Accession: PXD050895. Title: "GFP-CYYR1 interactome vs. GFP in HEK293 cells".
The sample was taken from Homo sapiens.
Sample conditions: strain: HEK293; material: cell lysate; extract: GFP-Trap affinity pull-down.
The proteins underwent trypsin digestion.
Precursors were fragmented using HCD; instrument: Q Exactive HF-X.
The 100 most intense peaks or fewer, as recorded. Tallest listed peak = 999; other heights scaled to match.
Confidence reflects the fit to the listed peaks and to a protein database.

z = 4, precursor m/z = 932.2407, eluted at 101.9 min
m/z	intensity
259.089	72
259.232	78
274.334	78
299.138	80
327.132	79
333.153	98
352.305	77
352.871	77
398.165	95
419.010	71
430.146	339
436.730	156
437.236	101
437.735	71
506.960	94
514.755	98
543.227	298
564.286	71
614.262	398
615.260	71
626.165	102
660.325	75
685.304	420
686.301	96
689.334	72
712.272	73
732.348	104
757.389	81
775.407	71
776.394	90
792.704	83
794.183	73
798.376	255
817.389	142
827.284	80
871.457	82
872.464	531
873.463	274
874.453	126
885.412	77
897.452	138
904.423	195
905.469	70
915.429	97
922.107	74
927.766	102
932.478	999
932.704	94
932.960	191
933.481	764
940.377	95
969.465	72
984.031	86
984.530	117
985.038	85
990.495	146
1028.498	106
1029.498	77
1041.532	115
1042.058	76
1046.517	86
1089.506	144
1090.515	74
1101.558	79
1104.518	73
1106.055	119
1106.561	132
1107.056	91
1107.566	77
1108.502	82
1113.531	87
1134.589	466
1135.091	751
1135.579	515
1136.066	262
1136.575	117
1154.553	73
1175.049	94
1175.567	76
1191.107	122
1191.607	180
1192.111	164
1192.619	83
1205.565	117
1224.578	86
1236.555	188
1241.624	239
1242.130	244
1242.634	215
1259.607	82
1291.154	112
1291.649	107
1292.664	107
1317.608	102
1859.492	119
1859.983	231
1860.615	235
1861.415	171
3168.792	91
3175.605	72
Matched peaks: {"775.407": "y6", "872.464": "y7 +P", "436.730": "y7 2+", "757.389": "y12 2+", "984.031": "y16 2+", "1041.532": "y17 2+ +D", "1106.055": "y18 2+ +E", "1134.589": "y19 2+ +G", "1191.107": "y20 2+ +L", "1241.624": "y21 2+ +T", "1291.154": "y22 2+ +V", "1046.517": "b10", "1028.498": "b10-H2O", "1242.634": "precursor 3+", "437.236": "y7 2+ isotope", "437.735": "y7 2+ 2nd isotope", "873.463": "y7 isotope", "984.530": "y16 2+ isotope", "985.038": "y16 2+ 2nd isotope", "1029.498": "b10-H2O isotope", "1106.561": "y18 2+ isotope", "1107.056": "y18 2+ 2nd isotope", "1107.566": "y18 2+ 3rd isotope", "1135.091": "y19 2+ isotope", "1191.607": "y20 2+ isotope", "1192.111": "y20 2+ 2nd isotope", "1192.619": "y20 2+ 3rd isotope", "1242.130": "y21 2+ isotope", "1291.649": "y22 2+ isotope"}
Candidates, best first:
- LMSLQATEATVVTLGEDNLIIREEQVPMELVQR (prob. 0.90)
Formula: C160H273N43O54S2
Precursor mass error: -1.1 ppm
Intensity explained: 33%
Cleavages seen: 11 of 32
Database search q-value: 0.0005
Protein's organism: Homo sapiens
Observed mass: 3724.934 Da